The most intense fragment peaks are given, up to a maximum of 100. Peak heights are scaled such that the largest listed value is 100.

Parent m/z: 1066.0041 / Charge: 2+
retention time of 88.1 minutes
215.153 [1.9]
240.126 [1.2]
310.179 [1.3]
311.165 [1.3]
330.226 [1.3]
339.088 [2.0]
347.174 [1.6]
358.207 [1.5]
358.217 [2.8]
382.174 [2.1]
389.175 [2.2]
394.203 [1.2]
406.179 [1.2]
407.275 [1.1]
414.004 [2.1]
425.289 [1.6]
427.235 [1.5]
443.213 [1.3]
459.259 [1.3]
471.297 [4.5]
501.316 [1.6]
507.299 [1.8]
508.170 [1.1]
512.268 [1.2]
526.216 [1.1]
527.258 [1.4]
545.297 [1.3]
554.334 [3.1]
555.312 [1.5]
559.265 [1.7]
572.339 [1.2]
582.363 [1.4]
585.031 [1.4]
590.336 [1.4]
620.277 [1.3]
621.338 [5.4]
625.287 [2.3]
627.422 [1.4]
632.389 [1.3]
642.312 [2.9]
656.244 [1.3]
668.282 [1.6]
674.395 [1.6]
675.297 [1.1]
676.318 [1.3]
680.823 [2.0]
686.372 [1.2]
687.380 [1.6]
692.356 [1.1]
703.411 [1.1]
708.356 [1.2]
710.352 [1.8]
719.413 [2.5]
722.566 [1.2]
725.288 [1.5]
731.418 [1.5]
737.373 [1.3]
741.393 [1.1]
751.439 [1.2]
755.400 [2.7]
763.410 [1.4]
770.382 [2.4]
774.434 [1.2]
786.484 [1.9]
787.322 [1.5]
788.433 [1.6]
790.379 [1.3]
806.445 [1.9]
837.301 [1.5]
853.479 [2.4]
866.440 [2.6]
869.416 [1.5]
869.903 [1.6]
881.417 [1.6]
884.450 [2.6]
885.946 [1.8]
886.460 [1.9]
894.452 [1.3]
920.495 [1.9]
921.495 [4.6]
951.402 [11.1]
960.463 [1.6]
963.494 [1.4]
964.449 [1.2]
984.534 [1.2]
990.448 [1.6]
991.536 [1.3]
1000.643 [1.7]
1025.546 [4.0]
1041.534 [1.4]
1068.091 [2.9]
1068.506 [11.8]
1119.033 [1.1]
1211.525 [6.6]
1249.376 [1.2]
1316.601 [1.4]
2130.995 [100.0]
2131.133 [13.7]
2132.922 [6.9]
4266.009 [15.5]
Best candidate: FPLITFSNPYPGENEDYK
Confidence: very likely, 90%
Mass error: -0.4 ppm | Matched intensity: 43% | Cleavages seen: 9 of 17 | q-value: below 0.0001 | Protein: Metaxin-1 (mtx1, Q9HE00) | Position in protein: 18-35 | Observed mass: 2129.994 Da
What each peak is: y2 = 310.179; b3 = 358.217; b4 = 471.297; b5-H2O = 554.334; b5 = 572.339; y5 = 668.282; b6 = 719.413; b7-H2O = 788.433; b7 = 806.445; b8 = 920.495; y8 = 951.402; y10 = 1211.525; precursor = 2130.995

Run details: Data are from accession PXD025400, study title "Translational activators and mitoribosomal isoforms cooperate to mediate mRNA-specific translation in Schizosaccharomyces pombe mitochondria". The origin of the sample is Schizosaccharomyces pombe 927. Anti-cMyc immunoprecipitation from mitochondria (Mg2+), short SDS-PAGE migration, Coomassie staining, in-gel trypsin digestion; nanoElute C18 Aurora column 100 min gradient, timsTOF Pro PASEF DDA, m/z 100-1700. Sample details: material: mitochondria; extract: anti-cMyc immunoprecipitate. Cleaved with trypsin. Data acquired on timsTOF Pro.